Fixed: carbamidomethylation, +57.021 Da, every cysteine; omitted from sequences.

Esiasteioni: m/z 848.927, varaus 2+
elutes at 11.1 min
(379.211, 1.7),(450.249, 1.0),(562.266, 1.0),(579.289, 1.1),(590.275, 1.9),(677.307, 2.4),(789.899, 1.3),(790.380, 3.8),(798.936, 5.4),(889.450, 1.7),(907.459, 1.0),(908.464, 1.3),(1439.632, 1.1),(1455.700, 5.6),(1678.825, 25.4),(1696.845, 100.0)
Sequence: QLHAESAAVLSGEQEK (90%)
Formula: C71H117N21O27
Calculated mass: 1695.8428 Da
Intensity explained: 78%
Bonds covered: 8 of 15
Protein match: Alpha-2-macroglobulin domain protein (Amuc_1565, B2ULJ9)
Position in protein: 1498-1513
Species: Akkermansia muciniphila
Precursor neutral mass: 1695.839 Da
Residues the ladder does not order: Q1-L2, S6-A8, G12-K16
Peaks accounted for:
379.211,b(3)
450.249,b(4)
562.266,b(5)-NH3
579.289,b(5)
590.275,y(5)
677.307,y(6)
790.380,y(7)
889.450,y(8)
907.459,b(9)
1455.700,y(14)
1696.845,precursor

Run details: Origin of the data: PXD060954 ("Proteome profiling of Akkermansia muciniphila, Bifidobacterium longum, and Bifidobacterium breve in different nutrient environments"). Sample: Akkermansia muciniphila ATCC BAA-835. Sample details: strain: ATCC BAA-835; treatment: monoculture; medium: BHI base medium; material: cell pellet; time: 24 h. The proteins were cleaved with trypsin. Acquisition was done on timsTOF Pro.